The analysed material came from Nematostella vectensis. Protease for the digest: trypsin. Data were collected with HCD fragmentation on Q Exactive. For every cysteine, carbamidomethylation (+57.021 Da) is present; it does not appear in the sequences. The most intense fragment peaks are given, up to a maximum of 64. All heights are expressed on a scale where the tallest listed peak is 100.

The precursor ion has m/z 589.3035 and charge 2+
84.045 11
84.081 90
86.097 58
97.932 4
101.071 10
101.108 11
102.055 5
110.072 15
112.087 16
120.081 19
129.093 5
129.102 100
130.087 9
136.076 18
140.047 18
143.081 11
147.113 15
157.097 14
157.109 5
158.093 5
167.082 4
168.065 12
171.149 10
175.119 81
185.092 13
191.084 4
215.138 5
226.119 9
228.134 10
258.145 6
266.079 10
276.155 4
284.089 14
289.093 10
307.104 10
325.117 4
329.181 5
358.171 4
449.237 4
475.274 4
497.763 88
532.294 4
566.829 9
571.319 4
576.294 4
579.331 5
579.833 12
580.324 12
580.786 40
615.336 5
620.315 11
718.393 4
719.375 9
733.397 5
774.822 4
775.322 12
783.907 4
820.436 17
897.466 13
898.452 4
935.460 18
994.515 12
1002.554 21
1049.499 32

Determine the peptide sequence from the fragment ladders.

Precursor neutral mass is 1176.592 Da (m/z 589.3035, charge state 2+).

y ions in order from the C-terminus, measured from water plus a proton (19.018):
y1 175.119: +156.101 = R
y ion 620.315: +445.196 = a gap, not read here
y ion 733.397: +113.082 = L/I
y ion 820.436: +87.039 = S
y ion 935.460: +115.024 = D
y ion 1049.499: +114.039 = N
Between the last y ion and the whole peptide (MH+): 128.10 = K

Putting the steps together: KNDSL[445.196 Da]R. This is not a full sequence. Any L could be I.

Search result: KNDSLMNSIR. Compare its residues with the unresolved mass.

445.196 Da is MNSI, whose residues add up to 445.200.
The peptide's calculated mass is 1176.592 Da.

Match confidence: almost certain
Fragment matches:
m/z 84.08: immonium K-17
m/z 175.12: y1
m/z 86.10: immonium L/I
m/z 580.79: precursor-17^2+
m/z 1049.50: y9
m/z 935.46: y8
m/z 820.44: y7
m/z 112.09: immonium R-17
m/z 101.11: a1
m/z 620.32: y5
m/z 226.12: b2-17
m/z 733.40: y6
m/z 157.11: y1-18
m/z 158.09: y1-17
m/z 358.17: b3